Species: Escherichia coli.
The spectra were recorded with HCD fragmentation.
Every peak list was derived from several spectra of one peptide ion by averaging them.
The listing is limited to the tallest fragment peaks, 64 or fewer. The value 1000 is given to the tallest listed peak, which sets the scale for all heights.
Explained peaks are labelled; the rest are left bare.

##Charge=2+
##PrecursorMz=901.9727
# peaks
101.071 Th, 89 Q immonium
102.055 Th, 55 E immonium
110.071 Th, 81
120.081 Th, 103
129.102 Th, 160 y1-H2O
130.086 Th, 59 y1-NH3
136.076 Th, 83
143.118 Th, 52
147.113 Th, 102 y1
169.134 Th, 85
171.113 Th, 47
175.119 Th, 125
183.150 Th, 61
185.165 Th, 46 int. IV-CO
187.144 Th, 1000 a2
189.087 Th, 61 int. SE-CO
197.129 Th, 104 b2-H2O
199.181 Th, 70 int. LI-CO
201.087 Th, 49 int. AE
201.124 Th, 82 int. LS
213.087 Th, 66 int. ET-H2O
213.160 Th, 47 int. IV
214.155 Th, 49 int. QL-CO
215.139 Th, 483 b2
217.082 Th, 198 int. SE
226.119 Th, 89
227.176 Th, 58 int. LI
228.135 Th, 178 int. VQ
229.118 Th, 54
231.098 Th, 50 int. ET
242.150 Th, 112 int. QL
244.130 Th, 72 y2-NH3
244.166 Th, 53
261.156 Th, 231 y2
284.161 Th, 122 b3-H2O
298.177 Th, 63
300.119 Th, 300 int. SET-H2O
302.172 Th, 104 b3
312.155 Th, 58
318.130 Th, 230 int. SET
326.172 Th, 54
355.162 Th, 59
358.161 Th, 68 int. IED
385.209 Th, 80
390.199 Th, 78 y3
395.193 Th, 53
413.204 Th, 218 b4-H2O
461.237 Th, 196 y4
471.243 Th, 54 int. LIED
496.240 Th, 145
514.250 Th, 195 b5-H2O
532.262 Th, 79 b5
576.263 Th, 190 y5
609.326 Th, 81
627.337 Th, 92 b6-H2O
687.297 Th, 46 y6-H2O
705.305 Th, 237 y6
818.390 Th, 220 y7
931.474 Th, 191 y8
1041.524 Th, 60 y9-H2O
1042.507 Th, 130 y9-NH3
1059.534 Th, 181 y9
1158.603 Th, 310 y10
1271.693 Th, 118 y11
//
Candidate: TLSETIVQLIEDAENK, 99%
Formula: C77H131N19O30
Theoretical neutral mass: 1801.9309 Da
Share of listed intensity explained: 83%
Bonds covered: 13 of 15
Protein's organism: Escherichia coli
Order not fixed by the main ion series: T1-L2, E4-T5